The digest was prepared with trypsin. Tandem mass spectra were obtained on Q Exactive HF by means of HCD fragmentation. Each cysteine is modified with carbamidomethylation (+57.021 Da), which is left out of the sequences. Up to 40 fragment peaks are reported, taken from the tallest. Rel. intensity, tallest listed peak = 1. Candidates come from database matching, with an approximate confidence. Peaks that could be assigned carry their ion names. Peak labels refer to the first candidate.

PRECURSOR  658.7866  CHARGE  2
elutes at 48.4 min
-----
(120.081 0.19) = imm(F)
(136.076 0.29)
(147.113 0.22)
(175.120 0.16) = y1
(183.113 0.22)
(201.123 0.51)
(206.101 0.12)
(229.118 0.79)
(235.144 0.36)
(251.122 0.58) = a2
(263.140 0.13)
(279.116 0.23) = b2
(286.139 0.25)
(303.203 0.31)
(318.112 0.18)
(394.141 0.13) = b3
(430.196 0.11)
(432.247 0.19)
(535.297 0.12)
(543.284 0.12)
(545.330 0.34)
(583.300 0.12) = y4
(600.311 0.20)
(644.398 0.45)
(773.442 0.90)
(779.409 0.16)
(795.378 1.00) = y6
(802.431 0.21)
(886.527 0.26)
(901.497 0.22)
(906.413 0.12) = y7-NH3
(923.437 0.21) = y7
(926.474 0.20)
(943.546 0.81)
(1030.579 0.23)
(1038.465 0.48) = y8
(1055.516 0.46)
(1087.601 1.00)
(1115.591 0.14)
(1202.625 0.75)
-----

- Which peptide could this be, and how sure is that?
  MFDQPDNFFR 99%